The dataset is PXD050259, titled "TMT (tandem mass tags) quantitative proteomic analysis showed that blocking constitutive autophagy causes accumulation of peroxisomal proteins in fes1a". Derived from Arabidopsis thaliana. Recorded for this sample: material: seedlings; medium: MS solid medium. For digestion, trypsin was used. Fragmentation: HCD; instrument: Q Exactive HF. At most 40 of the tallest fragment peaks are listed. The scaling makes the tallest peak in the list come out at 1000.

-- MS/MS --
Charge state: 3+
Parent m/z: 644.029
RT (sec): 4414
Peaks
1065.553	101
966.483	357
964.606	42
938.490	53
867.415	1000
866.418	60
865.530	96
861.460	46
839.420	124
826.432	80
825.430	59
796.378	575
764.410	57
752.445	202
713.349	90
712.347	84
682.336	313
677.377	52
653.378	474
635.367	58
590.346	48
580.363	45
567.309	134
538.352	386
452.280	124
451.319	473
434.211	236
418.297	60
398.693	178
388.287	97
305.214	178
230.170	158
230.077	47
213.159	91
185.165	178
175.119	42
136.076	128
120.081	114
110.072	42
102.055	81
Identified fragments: y1 at 451.32, y2 at 538.35, y3 at 653.38, y4 at 752.45, y5 at 865.53, y6 at 964.61, b1 at 452.28, b2 at 567.31, b3 at 682.34, b4 at 796.38, b5 at 867.42, b6 at 966.48, b7 at 1065.55, y3-H2O at 635.37, a5 at 839.42, a6 at 938.49, internal VL-CO at 185.17, internal VL at 213.16, internal DN at 230.08, imm(F) at 120.08, tag ion at 305.21
Top candidate: [TMTpro]-FDDNAVVLVDSK[TMTpro]
Est. probability: 0.99
Elemental formula: C74[13C]14H142N16[15N]4O27; Calculated mass: 1929.0704 Da; Matched intensity: 76%; Bonds covered: 11 of 11; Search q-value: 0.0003; Precursor neutral mass: 1929.065 Da; Order taken from the database: none